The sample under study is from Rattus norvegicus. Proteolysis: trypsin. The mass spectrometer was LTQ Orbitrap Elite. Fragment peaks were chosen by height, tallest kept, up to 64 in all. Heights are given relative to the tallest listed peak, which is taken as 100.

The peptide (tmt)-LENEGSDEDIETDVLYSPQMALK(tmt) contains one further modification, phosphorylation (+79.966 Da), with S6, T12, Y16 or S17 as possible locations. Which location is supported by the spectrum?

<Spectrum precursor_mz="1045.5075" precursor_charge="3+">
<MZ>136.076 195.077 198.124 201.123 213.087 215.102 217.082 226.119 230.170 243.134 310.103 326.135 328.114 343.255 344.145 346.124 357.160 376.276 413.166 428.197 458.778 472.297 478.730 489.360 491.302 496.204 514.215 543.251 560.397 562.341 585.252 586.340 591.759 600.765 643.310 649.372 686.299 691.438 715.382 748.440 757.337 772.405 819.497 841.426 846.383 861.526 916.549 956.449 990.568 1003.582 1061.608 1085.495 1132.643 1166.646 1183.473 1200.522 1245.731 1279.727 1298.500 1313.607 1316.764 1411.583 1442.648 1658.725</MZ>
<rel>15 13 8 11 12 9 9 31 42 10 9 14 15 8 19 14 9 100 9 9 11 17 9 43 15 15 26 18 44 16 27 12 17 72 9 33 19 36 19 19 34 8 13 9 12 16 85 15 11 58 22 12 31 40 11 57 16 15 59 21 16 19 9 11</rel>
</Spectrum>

Agreement with b8 at 1183.473, b9 at 1298.500 and b10 at 1411.583 is found for S6 but not for T12. y8 at 1166.646, b9 at 1298.500 and b10 at 1411.583 can be explained by S6 but not by Y16. The fragment evidence, y7 at 1003.582, y8 at 1166.646 and b9 at 1298.500, agrees with S6 but not with S17. The peptide is (tmt)-LENEGS(ph)DEDIETDVLYSPQMALK(tmt); the site is S6.

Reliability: almost certain, 99%
Peak identities:
| m/z | ion |
|---|---|
| 376.276 | y1 +K(tmt) |
| 489.360 | y2 +L |
| 560.397 | y3 +A |
| 691.438 | y4 +M |
| 819.497 | y5 +Q |
| 916.549 | y6 +P |
| 458.778 | y6++ |
| 1003.582 | y7 +S |
| 1166.646 | y8 +Y |
| 1279.727 | y9 +L |
| 343.255 | b1 +(tmt)-L |
| 472.297 | b2 +E |
| 586.340 | b3 +N |
| 715.382 | b4 +E |
| 772.405 | b5 +G |
| 1183.473 | b8 +S(ph)DE |
| 1298.500 | b9 +D |
| 1411.583 | b10 +I |
| 841.426 | b6-H3PO4 |
| 956.449 | b7-H3PO4 |
| 1085.495 | b8-H3PO4 |
| 1200.522 | b9-H3PO4 |
| 1313.607 | b10-H3PO4 |
| 1442.648 | b11-H3PO4 |
| 1658.725 | b13-H3PO4 |
| 198.124 | internal PQ-CO |
| 215.102 | internal DV |
| 217.082 | internal TD |
| 226.119 | internal PQ |
| 243.134 | internal IE |
| 328.114 | internal ETD-H2O |
| 346.124 | internal ETD |
| 357.160 | internal PQM |
| 428.197 | internal PQMA |
| 136.076 | immonium Y |
| 230.170 | cleaved tag |